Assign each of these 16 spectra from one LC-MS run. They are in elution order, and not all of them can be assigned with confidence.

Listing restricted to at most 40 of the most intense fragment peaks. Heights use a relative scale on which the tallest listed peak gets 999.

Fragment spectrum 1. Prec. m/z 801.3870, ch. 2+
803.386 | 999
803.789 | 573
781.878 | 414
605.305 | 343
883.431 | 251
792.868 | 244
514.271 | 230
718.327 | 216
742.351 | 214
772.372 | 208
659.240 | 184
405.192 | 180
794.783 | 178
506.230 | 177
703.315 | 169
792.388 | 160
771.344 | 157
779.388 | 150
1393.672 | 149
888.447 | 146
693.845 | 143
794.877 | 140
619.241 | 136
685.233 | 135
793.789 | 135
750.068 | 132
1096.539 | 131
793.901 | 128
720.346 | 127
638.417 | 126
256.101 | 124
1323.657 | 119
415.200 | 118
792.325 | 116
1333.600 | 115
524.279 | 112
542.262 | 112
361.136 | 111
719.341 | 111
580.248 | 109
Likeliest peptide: HAAYVNNLNVTEEK
Reliability: good
Close rivals: none found
PTMs: none | Theoretical neutral mass: 1600.7845 Da | Mass error: -15.7 ppm | Backbone bonds with an ion: 6 of 13 | Cleavage: one end was not made by the enzyme
Peak labels: 405.192 -> y3 +EEK | 605.305 -> y5 +VT | 1393.672 -> y12 | 542.262 -> b5 | 883.431 -> b8 +NNL | 1096.539 -> b10 +NV | 719.341 -> b13-H2O^2+ | 514.271 -> a5 | 792.388 -> prec-H2O^2+ | 792.868 -> prec-NH3^2+

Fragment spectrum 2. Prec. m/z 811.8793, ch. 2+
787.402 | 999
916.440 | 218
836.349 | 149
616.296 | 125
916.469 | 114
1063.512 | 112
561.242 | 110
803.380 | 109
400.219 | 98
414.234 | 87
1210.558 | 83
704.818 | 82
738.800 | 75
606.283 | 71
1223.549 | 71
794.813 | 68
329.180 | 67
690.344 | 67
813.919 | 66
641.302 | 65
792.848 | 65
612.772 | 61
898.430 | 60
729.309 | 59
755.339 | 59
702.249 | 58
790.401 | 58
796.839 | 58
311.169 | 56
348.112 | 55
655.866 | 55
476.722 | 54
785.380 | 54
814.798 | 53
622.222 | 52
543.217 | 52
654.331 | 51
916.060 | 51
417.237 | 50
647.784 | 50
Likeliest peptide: ITNAC(+57.02)FEPANQMVK
Reliability: firm
Close rivals: none found
PTMs: carbamidomethylation on C5 | Theoretical neutral mass: 1621.7592 Da | Mass error: -9.4 ppm | Backbone bonds with an ion: 8 of 13 | Cleavage: one end was not made by the enzyme
Peak labels: 690.344 -> y6 | 787.402 -> y7 +P | 916.469 -> y8 +E | 1063.512 -> y9 +F | 1223.549 -> y10 +C(+57.02) | 647.784 -> y11^2+ +A | 704.818 -> y12^2+ +N | 755.339 -> y13^2+ +T | 329.180 -> b3 +ITN | 400.219 -> b4 +A | 836.349 -> b7 +C(+57.02)FE | 898.430 -> y8-H2O | 311.169 -> b3-H2O | 543.217 -> b5-NH3 | 803.380 -> prec-NH3^2+ | 641.302 -> internal PANQMV

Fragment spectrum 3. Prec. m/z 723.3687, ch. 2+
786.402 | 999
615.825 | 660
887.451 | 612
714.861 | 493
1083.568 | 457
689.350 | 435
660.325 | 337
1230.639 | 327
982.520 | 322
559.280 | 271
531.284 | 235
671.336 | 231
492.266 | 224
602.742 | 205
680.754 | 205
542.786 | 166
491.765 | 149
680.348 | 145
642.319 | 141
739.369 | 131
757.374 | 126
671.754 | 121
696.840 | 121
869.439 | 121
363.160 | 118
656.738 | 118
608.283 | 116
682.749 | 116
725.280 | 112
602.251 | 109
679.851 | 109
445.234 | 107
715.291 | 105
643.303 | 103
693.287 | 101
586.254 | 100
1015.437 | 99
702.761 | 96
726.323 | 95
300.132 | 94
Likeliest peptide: SQFTIT(-18.01)PGSEQIR
Reliability: tentative
Close rivals: SQFT(-18.01)ITPGSEQIR (speculative)
Peak labels under the best match: 689.350 -> y6 | 786.402 -> y7 +P | 869.439 -> y8 +T(-18.01) | 982.520 -> y9 +I | 491.765 -> y9^2+ | 1083.568 -> y10 +T | 1230.639 -> y11 +F | 615.825 -> y11^2+ | 679.851 -> y12^2+ +Q | 363.160 -> b3 +SQF | 660.325 -> b6 +TIT(-18.01) | 757.374 -> b7 +P | 671.336 -> y6-H2O | 559.280 -> b5-H2O | 642.319 -> b6-H2O | 643.303 -> b6-NH3 | 739.369 -> b7-H2O | 714.861 -> prec-NH3^2+ | 680.348 -> y12^2+ isotope

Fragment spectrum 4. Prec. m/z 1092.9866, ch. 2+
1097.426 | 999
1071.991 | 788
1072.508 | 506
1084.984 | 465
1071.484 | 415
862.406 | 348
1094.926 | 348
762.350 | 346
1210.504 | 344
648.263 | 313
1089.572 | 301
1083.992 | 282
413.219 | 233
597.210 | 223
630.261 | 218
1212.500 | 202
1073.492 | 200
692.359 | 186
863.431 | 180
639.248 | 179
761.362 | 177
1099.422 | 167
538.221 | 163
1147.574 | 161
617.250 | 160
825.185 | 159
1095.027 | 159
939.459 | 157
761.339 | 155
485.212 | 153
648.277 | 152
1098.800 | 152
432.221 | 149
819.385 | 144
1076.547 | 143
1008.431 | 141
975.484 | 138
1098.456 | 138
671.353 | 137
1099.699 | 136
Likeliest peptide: ATSK(+43.01)GC(+57.02)ITIIGGGDTATC(+57.02)C(+57.02)AK
Reliability: speculative
Close rivals: (+43.01)-ATSKGC(+57.02)ITIIGGGDTATC(+57.02)C(+57.02)AK (speculative)
Peak labels under the best match: 538.221 -> y4 | 639.248 -> y5 +T | 1097.426 -> y11 | 1210.504 -> y12 +I | 648.277 -> b6 | 761.362 -> b7 +I | 862.406 -> b8 +T | 975.484 -> b9 +I | 413.219 -> b4-H2O | 630.261 -> b6-H2O | 1083.992 -> prec-H2O^2+

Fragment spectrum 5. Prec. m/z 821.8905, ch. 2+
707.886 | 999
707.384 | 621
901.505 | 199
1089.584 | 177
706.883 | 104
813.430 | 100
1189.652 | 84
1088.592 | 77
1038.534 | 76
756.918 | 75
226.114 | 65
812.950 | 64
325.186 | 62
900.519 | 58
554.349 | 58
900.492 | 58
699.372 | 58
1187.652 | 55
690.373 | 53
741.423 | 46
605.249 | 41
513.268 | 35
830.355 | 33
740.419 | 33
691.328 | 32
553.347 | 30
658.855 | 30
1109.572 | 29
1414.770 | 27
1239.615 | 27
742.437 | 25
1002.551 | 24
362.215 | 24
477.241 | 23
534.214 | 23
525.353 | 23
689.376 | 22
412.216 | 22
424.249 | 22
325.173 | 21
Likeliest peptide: FQEEAPQPHYQLR
Reliability: tentative
Close rivals: none found
Peak labels: 813.430 -> y6 | 1038.534 -> y8 +PQ | 1109.572 -> y9 +A | 534.214 -> b4 | 605.249 -> b5 +A | 830.355 -> b7 +PQ

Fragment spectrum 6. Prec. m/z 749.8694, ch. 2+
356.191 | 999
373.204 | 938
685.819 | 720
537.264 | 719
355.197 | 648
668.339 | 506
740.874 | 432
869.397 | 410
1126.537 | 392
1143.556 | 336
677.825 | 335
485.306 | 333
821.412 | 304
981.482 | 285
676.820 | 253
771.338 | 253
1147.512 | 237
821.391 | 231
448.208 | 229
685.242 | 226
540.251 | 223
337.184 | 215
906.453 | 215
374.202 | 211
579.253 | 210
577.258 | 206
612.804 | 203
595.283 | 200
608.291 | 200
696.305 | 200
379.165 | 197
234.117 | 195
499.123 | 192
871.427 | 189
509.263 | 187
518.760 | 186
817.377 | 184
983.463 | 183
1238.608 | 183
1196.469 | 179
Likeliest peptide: YPIYGVQWHPE(-18.01)K
Reliability: speculative
Close rivals: none found
Peak labels: 355.197 -> y3 +PE(-18.01)K | 1238.608 -> y10 | 668.339 -> y11^2+ +P | 374.202 -> b3 +YPI | 537.264 -> b4 +Y | 821.412 -> b7 +GVQ | 676.820 -> b11^2+ | 337.184 -> y3-H2O | 356.191 -> b3-H2O | 1126.537 -> b9-H2O | 612.804 -> b10-NH3^2+ | 740.874 -> prec-H2O^2+

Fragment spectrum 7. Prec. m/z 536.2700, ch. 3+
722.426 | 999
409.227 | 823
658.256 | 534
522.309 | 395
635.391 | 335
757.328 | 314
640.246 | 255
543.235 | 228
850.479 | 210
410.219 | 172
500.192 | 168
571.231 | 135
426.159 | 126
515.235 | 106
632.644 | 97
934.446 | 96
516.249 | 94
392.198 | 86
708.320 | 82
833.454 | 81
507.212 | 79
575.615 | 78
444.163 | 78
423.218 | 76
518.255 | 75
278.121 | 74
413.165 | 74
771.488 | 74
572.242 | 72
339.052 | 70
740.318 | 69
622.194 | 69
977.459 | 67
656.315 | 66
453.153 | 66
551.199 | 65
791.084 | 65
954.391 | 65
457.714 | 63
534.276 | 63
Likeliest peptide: SAT(-18.01)DSVDVQSILPHR
Reliability: speculative
Close rivals: S(-18.01)ATDSVDVQSILPHR (speculative); SATDS(-18.01)VDVQSILPHR (speculative); SATD(-18.01)SVDVQSILPHR (speculative)
Peak labels under the best match: 409.227 -> y3 +PHR | 522.309 -> y4 +L | 635.391 -> y5 +I | 722.426 -> y6 +S | 850.479 -> y7 +Q | 444.163 -> b5 | 543.235 -> b6 +V | 658.256 -> b7 +D | 757.328 -> b8 +V | 392.198 -> y3-NH3 | 833.454 -> y7-NH3 | 426.159 -> b5-H2O | 640.246 -> b7-H2O

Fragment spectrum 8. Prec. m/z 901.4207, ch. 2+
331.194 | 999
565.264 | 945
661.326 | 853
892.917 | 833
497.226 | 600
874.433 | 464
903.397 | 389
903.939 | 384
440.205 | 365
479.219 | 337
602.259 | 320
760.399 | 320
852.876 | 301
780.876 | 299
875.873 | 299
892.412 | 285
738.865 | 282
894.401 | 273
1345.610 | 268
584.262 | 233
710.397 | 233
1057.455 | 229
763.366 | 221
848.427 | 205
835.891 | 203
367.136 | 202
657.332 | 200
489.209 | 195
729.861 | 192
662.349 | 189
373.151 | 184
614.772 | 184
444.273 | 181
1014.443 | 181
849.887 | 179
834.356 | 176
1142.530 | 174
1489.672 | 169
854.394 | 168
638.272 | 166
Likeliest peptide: NET(-18.01)LGGTC(+57.02)LNVGC(+57.02)IPSK
Reliability: speculative
Close rivals: NE(-18.01)TLGGTC(+57.02)LNVGC(+57.02)IPSK (speculative); NETLGGT(-18.01)C(+57.02)LNVGC(+57.02)IPSK (speculative)
Peak labels under the best match: 331.194 -> y3 +PSK | 444.273 -> y4 +I | 661.326 -> y6 +GC(+57.02) | 760.399 -> y7 +V | 874.433 -> y8 +N | 440.205 -> b4 | 497.226 -> b5 +G | 1345.610 -> y13-NH3 | 835.891 -> y16-NH3^2+ | 479.219 -> b5-H2O | 638.272 -> b7-NH3 | 892.412 -> prec-H2O^2+ | 892.917 -> prec-NH3^2+ | 489.209 -> internal TC(+57.02)LN

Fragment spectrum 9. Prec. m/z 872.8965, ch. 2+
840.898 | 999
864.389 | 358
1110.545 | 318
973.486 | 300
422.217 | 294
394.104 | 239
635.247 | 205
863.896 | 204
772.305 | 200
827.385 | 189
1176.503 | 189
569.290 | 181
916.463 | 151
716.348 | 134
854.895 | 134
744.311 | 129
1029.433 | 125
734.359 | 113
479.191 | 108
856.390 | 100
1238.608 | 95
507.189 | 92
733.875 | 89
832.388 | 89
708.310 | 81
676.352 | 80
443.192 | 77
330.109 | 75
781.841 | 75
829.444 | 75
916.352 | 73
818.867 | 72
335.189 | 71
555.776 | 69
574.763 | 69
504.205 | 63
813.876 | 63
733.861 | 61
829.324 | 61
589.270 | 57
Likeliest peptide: MM(+15.99)DLQHGSLFFSTSK
Reliability: fair
Close rivals: M(+15.99)MDLQHGSLFFSTSK (speculative)
Peak labels under the best match: 335.189 -> y3 +TSK | 422.217 -> y4 +S | 569.290 -> y5 +F | 716.348 -> y6 +F | 829.444 -> y7 +L | 916.463 -> y8 +S | 973.486 -> y9 +G | 1110.545 -> y10 +H | 555.776 -> y10^2+ | 1238.608 -> y11 +Q | 676.352 -> y12^2+ +L | 733.861 -> y13^2+ +D | 394.104 -> b3 +MM(+15.99)D | 507.189 -> b4 +L | 635.247 -> b5 +Q | 772.305 -> b6 +H | 829.324 -> b7 +G | 916.352 -> b8 +S | 1029.433 -> b9 +L | 1176.503 -> b10 +F | 330.109 -> b3-CH4SO | 443.192 -> b4-CH4SO | 708.310 -> b6-CH4SO | 479.191 -> a4 | 744.311 -> a6 | 840.898 -> prec-CH4SO^2+ | 863.896 -> prec-H2O^2+ | 864.389 -> prec-NH3^2+ | 504.205 -> internal M(+15.99)DLQ

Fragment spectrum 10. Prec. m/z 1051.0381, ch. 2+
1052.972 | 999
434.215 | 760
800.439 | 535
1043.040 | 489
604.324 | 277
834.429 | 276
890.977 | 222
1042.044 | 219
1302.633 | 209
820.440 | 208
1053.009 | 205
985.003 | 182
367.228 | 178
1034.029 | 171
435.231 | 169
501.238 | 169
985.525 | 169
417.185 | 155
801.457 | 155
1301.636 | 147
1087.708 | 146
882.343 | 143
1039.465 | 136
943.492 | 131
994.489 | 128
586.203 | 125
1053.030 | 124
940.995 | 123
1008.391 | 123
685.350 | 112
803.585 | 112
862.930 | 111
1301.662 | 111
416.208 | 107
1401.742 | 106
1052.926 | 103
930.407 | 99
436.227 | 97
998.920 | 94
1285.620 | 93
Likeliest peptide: IWNSSLQTNKEPVGILTSN
Reliability: good
Close rivals: none found
PTMs: none | Theoretical neutral mass: 2100.0851 Da | Mass error: -11.2 ppm | Backbone bonds with an ion: 7 of 18 | Cleavage: one end was not made by the enzyme
Peak labels: 434.215 -> y4 | 604.324 -> y6 +GI | 800.439 -> y8 +PV | 994.489 -> y18^2+ | 501.238 -> b4 | 1301.636 -> b11 | 834.429 -> b15^2+ | 890.977 -> b16^2+ +L | 985.003 -> b18^2+ +TS | 416.208 -> y4-H2O | 417.185 -> y4-NH3 | 1042.044 -> prec-H2O^2+ | 367.228 -> internal PVGI | 1302.633 -> b11 isotope

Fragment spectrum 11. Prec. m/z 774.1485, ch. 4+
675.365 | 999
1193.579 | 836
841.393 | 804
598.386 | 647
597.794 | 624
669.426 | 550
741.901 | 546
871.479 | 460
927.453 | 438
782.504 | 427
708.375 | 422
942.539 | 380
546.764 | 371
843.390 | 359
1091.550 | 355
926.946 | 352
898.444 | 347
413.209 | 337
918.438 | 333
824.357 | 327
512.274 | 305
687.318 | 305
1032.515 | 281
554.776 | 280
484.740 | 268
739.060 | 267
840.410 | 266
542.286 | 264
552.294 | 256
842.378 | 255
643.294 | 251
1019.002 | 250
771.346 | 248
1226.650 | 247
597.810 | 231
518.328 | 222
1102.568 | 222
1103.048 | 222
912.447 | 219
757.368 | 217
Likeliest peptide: VVLAYEPVWAIGTGK(+43.01)TATPQQAQEVHEK
Reliability: speculative
Close rivals: none found
Peak labels: 413.209 -> y3 +HEK | 512.274 -> y4 +V | 840.410 -> y7 +AQE | 484.740 -> y8^2+ +Q | 1193.579 -> y10 +PQ | 898.444 -> y16^2+ | 926.946 -> y17^2+ +G | 1019.002 -> y19^2+ +AI | 675.365 -> b6 | 871.479 -> b8 +PV | 918.438 -> y17-NH3^2+ | 1103.048 -> y20-H2O^2+ | 927.453 -> y17^2+ isotope

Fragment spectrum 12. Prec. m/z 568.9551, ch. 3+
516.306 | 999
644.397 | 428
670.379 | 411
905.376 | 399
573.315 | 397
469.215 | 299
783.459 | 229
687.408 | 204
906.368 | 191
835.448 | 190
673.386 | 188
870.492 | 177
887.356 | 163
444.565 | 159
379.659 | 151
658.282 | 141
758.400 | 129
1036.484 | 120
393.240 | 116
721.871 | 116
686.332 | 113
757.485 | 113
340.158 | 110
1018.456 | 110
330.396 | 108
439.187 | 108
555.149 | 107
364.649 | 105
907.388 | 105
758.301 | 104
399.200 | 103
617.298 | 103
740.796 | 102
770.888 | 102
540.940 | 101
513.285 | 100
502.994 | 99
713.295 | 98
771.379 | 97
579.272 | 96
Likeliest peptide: FPSHFSSDLK(+43.01)DLLR
Reliability: tentative
Close rivals: none found
Peak labels: 516.306 -> y4 | 687.408 -> y5 +K(+43.01) | 469.215 -> b4 | 905.376 -> b8 | 1018.456 -> b9 +L | 670.379 -> y5-NH3 | 783.459 -> y6-NH3 | 721.871 -> y12-H2O^2+ | 770.888 -> y13-NH3^2+ | 887.356 -> b8-H2O

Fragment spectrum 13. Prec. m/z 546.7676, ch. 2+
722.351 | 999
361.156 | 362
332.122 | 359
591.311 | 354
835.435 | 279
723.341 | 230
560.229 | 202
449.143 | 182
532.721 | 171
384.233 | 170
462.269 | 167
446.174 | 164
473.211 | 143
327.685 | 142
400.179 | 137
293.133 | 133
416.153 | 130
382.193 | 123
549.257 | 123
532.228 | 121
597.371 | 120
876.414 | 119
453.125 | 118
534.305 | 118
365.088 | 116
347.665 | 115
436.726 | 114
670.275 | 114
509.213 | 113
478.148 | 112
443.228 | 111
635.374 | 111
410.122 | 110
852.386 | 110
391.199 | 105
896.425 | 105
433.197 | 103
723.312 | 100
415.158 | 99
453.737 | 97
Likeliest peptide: AADIMEAMLK
Reliability: fair
Close rivals: none found
Peak labels: 462.269 -> y4 | 591.311 -> y5 +E | 722.351 -> y6 +M | 835.435 -> y7 +I

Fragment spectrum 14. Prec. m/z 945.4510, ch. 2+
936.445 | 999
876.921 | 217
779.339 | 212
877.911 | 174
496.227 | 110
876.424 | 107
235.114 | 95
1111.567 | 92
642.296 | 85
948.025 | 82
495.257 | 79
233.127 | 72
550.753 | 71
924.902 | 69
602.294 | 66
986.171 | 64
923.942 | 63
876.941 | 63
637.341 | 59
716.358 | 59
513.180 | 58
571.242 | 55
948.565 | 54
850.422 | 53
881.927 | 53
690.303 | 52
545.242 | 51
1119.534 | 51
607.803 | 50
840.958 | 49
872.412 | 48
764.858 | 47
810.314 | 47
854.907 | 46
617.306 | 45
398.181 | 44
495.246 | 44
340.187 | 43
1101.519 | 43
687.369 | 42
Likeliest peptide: not identified

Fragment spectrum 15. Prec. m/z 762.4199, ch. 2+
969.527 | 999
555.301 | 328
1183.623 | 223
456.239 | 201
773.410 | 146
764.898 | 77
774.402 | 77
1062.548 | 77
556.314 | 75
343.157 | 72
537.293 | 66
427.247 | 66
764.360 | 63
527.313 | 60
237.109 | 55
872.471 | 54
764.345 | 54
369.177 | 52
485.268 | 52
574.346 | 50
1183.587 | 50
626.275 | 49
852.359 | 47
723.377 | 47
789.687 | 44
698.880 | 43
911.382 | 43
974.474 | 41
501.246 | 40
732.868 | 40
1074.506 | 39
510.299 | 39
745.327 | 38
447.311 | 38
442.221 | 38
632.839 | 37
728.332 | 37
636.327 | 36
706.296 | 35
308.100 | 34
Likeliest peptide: GAIVDVPVGEELLGR
Reliability: good
Close rivals: none found
PTMs: none | Theoretical neutral mass: 1522.8355 Da | Mass error: -6.7 ppm | Backbone bonds with an ion: 5 of 14 | Cleavage: one end was not made by the enzyme
Peak labels: 773.410 -> y7 | 872.471 -> y8 +V | 969.527 -> y9 +P | 485.268 -> y9^2+ | 1183.623 -> y11 +DV | 456.239 -> b5 | 632.839 -> y12-H2O^2+ | 537.293 -> b6-H2O

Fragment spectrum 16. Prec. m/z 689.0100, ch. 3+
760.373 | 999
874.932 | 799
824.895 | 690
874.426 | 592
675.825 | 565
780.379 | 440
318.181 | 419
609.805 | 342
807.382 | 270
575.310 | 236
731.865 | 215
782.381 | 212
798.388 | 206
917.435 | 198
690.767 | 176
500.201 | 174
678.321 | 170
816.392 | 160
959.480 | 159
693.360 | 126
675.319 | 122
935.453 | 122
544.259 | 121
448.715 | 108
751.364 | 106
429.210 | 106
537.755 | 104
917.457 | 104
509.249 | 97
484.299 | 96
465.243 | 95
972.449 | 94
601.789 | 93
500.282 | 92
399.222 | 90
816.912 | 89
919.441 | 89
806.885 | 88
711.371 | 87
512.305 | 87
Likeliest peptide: not identified

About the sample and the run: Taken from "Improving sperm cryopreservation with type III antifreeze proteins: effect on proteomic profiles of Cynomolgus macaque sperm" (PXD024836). Experimental condition: organism: Macaca fascicularis; material: sperm. The digest was prepared with trypsin. MS used: timsTOF Pro.